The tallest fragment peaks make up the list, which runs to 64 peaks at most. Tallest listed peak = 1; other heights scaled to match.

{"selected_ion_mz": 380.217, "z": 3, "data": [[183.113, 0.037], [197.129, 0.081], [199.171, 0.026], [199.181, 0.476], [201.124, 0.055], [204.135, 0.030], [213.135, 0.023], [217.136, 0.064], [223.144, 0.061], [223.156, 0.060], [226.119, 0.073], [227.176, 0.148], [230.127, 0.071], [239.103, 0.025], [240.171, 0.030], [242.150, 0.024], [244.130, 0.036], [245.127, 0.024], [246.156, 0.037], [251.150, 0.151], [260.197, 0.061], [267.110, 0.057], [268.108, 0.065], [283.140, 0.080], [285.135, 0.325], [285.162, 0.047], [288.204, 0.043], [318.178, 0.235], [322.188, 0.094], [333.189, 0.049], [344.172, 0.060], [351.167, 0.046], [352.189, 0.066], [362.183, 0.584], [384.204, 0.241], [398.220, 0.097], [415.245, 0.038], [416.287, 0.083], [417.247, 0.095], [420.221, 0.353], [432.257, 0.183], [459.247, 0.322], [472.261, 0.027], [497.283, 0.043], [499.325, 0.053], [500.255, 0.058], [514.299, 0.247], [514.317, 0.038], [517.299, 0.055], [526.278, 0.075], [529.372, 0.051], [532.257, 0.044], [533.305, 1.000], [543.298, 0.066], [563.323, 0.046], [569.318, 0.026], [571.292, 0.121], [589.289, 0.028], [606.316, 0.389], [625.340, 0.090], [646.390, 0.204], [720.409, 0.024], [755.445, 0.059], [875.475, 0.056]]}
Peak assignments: [(318.178, "y3"), (417.247, "y4"), (514.299, "y5"), (755.445, "y7"), (384.204, "b3"), (497.283, "b4"), (625.340, "b5"), (244.130, "y2-NH3"), (875.475, "y8-NH3")]
Putative peptide: VFHLQPVGNK
Est. probability: 90%
Lower-ranked matches: none
Formula: C53H83N15O13; Monoisotopic mass: 1137.6295 Da; Matched intensity: 15%; Neutral mass: 1137.629 Da

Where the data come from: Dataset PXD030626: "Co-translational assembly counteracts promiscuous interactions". Sample: Saccharomyces cerevisiae. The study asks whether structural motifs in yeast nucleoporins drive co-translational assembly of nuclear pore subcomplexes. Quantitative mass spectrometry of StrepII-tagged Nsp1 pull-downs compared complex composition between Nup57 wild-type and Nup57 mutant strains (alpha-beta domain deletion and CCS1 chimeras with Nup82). The sample: material: affinity pull-down eluate. Proteins were cut into peptides with trypsin. What were the spectra measured on? Orbitrap Fusion Lumos. The peak lists were processed by MaxQuant, which moves fragments of known charge to their 1+ m/z.